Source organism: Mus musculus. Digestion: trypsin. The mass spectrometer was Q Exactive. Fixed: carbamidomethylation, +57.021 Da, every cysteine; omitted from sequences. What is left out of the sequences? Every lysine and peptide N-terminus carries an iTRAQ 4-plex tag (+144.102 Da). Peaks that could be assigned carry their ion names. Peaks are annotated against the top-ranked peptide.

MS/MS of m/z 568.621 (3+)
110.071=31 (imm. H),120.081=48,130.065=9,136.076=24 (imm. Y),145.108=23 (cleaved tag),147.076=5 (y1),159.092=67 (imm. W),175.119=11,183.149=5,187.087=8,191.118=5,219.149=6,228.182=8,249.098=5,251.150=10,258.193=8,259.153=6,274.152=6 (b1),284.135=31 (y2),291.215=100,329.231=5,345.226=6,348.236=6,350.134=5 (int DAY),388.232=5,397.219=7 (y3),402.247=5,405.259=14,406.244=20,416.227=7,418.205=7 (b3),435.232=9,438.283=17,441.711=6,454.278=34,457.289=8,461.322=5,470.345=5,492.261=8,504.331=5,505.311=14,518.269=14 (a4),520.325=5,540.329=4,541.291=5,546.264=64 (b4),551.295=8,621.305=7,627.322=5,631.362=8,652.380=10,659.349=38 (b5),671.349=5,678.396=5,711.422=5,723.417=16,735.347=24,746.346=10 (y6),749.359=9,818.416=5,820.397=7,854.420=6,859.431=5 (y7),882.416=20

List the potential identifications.
ESGQLWLDAYLHQ
Conf.: 99%

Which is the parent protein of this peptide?
Acyl-CoA (8-3)-desaturase (Fads1, Q920L1), residues 435 to 447.